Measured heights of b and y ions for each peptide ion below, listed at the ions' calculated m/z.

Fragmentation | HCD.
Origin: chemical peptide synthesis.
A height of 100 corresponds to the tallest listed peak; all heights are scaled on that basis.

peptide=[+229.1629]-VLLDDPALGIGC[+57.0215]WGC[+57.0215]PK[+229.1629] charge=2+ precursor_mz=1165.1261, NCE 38
329.239 64 b1
376.276 14 y1
442.323 52 b2
473.328 100 y2
555.407 19 b3
633.359 14 y3
670.434 44 b4
690.381 27 y4
785.461 87 b5
876.460 12 y5
882.513 4 b6
953.551 11 b7
1036.491 5 y6
1066.635 6 b8
1093.512 16 y7
1123.656 7 b9
1206.596 3 y8
1236.740 3 b10
1263.618 9 y9
1293.762 1 b11
1376.702 4 y10
1447.739 1 y11
1544.792 10 y12
1659.818 2 y13

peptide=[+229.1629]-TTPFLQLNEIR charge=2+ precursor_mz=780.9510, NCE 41
175.119 93 y1
288.203 100 y2
331.218 88 b1
417.246 9 y3
432.266 70 b2
529.318 2 b3
531.289 12 y4
565.322 1 y9++
644.373 17 y5
676.387 98 b4
772.431 19 y6
789.471 47 b5
885.515 17 y7
917.529 37 b6
1030.613 6 b7
1032.584 13 y8
1129.636 64 y9
1144.656 7 b8
1230.684 14 y10
1273.699 4 b9

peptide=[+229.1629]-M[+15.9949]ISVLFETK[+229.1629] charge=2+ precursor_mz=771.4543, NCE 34
376.276 73 y1
377.206 77 b1
477.323 100 y2
490.290 30 b2
577.322 19 b3
606.366 45 y3
676.390 24 b4
753.434 67 y4
789.474 18 b5
866.518 44 y5
936.543 6 b6
965.587 16 y6
1052.619 31 y7
1065.585 6 b7
1165.703 17 y8

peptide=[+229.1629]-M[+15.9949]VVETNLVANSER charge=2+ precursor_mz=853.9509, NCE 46
175.119 100 y1
304.162 16 y2
377.206 27 b1
391.194 21 y3
476.274 10 b2
505.237 11 y4
575.342 7 b3
576.274 16 y5
675.342 10 y6
704.385 7 b4
788.426 9 y7
805.433 3 b5
902.469 17 y8
919.476 7 b6
1003.517 15 y9
1132.559 8 y10
1231.628 7 y11
1330.696 6 y12

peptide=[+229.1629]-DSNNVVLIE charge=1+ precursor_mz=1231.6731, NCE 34
261.145 2 y2
345.197 23 b1
432.229 10 b2
546.272 21 b3
660.315 100 b4
759.383 92 b5
858.452 67 b6
971.536 32 b7
1084.620 7 b8

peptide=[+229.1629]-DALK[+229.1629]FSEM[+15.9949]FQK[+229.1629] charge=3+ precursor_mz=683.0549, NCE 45
345.197 100 b1
376.276 70 y1
416.234 70 b2
443.792 32 b4++
504.334 31 y2
517.326 14 b5++
529.318 47 b3
560.842 20 b6++
625.363 32 b7++
651.403 21 y3
886.576 5 b4
1033.645 2 b5
1120.677 2 b6
1249.719 3 b7
1671.882 5 b10

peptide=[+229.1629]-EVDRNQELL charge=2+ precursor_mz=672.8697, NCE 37
132.102 9 y1
245.186 10 y2
359.213 19 b1
365.208 15 b4++
422.230 22 b5++
458.281 10 b2
486.259 14 b6++
550.780 75 b7++
573.308 34 b3
607.322 26 b8++
616.330 100 y5
729.409 3 b4
772.431 27 y6
843.452 2 b5
887.458 6 y7
986.527 15 y8
1100.553 4 b7

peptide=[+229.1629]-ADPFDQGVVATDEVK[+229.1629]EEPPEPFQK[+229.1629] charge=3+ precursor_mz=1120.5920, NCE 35
301.207 10 b1
374.731 2 y4++
376.276 15 y1
416.234 100 b2
504.334 9 y2
513.287 2 b3
536.305 8 y7++
651.403 2 y3
660.355 4 b4
748.456 49 y4
775.382 36 b5
843.977 5 y10++
877.498 5 y5
893.511 5 y11++
903.441 6 b6
958.032 8 y12++
960.462 10 b7
974.551 14 y6
1015.546 2 y13++
1016.044 8 b15++
1059.531 12 b8
1066.070 2 y14++
1071.604 70 y7
1080.565 8 b16++
1101.588 4 y15++
1145.086 18 b17++
1151.123 4 y16++
1158.599 10 b9
1193.613 2 b18++
1200.646 7 y8
1229.167 3 y18++
1229.636 8 b10
1293.197 5 y19++
1306.660 3 b20++
1329.689 7 y9
1330.684 4 b11
1428.721 1 b22++
1445.711 7 b12
1472.771 8 y22++
1492.750 1 b23++
1574.754 3 b13
1673.822 2 b14
1686.947 3 y10